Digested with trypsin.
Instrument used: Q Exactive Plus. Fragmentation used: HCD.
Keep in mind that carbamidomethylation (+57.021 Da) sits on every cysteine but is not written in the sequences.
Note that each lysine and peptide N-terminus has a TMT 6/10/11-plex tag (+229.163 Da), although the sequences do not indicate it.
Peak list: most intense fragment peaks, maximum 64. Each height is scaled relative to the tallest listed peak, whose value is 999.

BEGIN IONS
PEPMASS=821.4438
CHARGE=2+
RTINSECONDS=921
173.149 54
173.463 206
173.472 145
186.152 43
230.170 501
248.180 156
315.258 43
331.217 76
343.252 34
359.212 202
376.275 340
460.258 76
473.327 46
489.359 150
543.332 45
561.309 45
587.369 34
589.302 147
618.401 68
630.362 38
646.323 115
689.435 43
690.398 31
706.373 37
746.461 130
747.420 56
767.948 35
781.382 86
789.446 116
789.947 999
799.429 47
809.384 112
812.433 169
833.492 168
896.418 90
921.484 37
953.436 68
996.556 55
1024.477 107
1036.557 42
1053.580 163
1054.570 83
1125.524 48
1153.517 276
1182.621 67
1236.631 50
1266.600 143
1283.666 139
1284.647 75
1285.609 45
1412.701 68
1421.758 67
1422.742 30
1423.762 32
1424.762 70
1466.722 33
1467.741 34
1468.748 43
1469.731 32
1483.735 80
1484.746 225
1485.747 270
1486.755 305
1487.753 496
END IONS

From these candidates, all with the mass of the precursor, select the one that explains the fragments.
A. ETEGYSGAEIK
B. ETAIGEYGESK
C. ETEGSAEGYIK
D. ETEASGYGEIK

(A)
Series b and y, matched ions: 20 for A, 7 for B, 12 for C and 12 for D.

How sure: fairly confident, 90%
Annotated peaks: tag ion (230.17); a1 (331.22); b1 (359.21); y1 (376.28); b2 (460.26); y2 (489.36); a3 (561.31); b3 (589.30); y3 (618.40); b4 (646.32); y4 (689.44); y5 (746.46); b5 (809.38); prec-H2O^2 (812.43); y6 (833.49); b6 (896.42); b7 (953.44); y7 (996.56); b8 (1024.48); y8-NH3 (1036.56); y8 (1053.58); a9 (1125.52); b9 (1153.52); y9 (1182.62); b10 (1266.60); y10 (1283.67)